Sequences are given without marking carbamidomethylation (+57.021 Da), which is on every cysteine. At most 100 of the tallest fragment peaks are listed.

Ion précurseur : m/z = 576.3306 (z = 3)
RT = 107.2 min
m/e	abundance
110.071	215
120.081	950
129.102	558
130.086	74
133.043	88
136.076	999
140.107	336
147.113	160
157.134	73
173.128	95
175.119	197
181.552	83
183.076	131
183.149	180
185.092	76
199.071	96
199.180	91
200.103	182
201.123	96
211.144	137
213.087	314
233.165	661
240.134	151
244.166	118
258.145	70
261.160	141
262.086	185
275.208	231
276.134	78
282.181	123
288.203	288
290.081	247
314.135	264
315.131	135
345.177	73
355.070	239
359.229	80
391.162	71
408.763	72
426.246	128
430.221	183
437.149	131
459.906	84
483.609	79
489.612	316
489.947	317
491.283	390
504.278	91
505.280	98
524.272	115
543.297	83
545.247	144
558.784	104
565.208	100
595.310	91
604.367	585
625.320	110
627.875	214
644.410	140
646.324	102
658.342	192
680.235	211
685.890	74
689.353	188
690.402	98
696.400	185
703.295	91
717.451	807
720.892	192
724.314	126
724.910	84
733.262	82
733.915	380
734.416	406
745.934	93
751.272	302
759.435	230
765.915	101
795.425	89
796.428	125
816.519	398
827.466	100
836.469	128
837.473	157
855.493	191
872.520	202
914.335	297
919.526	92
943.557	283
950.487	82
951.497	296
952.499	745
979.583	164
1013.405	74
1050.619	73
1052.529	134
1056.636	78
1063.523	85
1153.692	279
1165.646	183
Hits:
  LFPDTPLALDANK(+56.03)KK (probable, 85%)
PTMs: propionylation on K13 | Calculated mass: 1725.9665 Da | Mass error: +2.0 ppm | Backbone bonds with an ion: 10 of 14 | Protein: Interleukin enhancer-binding factor 3 (ILF3, Q12906) | Residues: 588-602 | Protein's organism: Homo sapiens | Precursor neutral mass: 1725.970 Da
Peak assignments: 120.08 immonium F, 129.10 y1-H2O, 130.09 y1-NH3, 147.11 y1, 233.17 a2, 261.16 b2, 275.21 y2, 282.18 int(PLA), 314.14 int(PDT), 489.61 y13^3, 489.95 y13^3 13C, 524.27 int(PDTPL), 595.31 int(PDTPLA), 627.88 y11^2, 644.41 y5, 724.91 y13-H2O^2, 733.92 y13^2, 734.42 y13^2 13C, 759.44 y6, 855.49 y7-NH3, 872.52 y7, 943.56 y8, 1056.64 y9, 1153.69 y10

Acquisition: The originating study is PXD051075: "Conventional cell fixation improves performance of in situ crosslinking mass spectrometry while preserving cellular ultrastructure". The study covers Escherichia coli and Homo sapiens. Sample details: strain: A549; material: cells; treatment: 4% formaldehyde fixation; dose: 1 mM labeling reagent; time: 30 min labeling; medium: Ham's F-12K with 10% FBS. Peptides were generated by digestion with trypsin. These are HCD spectra acquired on Orbitrap Eclipse.